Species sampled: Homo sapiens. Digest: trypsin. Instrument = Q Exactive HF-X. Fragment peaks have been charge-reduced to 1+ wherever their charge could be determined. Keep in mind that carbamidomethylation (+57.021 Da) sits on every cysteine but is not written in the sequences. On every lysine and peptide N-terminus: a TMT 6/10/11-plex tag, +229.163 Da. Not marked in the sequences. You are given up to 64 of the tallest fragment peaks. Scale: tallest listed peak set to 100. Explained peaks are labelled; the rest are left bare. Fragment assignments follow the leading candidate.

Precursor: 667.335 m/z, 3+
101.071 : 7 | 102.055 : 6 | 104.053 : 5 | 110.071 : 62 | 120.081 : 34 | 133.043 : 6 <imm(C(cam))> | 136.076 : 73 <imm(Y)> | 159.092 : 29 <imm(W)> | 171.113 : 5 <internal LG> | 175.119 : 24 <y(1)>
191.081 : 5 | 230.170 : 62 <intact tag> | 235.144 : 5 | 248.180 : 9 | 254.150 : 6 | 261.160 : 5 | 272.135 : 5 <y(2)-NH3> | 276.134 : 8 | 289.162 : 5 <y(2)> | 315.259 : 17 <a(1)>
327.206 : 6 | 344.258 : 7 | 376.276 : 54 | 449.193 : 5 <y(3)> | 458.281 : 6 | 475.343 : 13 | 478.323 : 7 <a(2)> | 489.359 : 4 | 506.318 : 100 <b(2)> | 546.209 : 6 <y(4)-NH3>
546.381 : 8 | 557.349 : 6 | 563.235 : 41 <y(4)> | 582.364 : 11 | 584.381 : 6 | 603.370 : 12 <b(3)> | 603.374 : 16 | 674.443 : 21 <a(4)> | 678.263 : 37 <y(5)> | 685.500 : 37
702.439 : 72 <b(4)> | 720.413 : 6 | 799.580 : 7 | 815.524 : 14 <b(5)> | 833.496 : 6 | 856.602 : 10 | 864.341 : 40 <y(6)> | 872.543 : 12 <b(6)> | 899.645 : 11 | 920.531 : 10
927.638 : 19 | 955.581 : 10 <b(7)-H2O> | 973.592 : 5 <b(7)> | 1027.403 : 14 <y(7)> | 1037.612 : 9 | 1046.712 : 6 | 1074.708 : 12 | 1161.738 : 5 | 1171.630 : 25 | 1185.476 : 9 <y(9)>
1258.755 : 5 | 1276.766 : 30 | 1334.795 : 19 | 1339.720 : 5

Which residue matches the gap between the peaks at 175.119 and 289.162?
Between the peaks lies a gap of 114.043, matching asparagine (N), for which the residue mass is 114.043.

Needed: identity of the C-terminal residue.
Arginine (R)

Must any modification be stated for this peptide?
No modification to report.

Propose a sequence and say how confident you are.
1. IYPVLGTYWDNCNR (near certain, 99%)

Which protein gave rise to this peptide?
Tubulointerstitial nephritis antigen-like (TINAGL1, Q9GZM7), residues 111 to 124.